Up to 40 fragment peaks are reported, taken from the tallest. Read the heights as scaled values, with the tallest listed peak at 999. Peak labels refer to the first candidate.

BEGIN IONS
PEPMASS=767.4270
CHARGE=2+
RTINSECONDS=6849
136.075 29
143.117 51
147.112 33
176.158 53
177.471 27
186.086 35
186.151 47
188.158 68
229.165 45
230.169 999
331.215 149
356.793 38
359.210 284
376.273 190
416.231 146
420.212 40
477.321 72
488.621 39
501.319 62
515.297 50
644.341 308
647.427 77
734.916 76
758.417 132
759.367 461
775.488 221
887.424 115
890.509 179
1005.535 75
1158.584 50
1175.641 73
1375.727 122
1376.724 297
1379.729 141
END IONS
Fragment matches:
  376.273 y1 +K(tmt)
  477.321 y2 +T
  647.427 y4 +GL
  775.488 y5 +Q
  890.509 y6 +D
  1005.535 y7 +D
  1175.641 y9 +GL
  359.210 b1 +(tmt)-E
  416.231 b2 +G
  644.341 b4 +LD
  759.367 b5 +D
  887.424 b6 +Q
  1158.584 b9 +GLT
  331.215 a1
  501.319 a3
  758.417 p-H2O++
  186.086 internal QG
  230.169 intact tag
Best hit: (tmt)-EGLDDQGLTK(tmt)
P(correct): 99%
Modifications: a TMT 6/10/11-plex tag on the N-terminus and a TMT 6/10/11-plex tag on K10 | Monoisotopic mass: 1532.8452 Da | Error: -3.7 ppm | Matched intensity: 76% | Cleavages seen: 8 of 9 | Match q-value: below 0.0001 | Observed mass: 1532.839 Da

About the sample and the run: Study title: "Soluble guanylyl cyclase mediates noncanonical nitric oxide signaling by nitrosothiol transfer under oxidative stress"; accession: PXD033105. Organisms in this study: Mus musculus and Rattus norvegicus. Digestion: trypsin. Acquisition instrument: Q Exactive HF.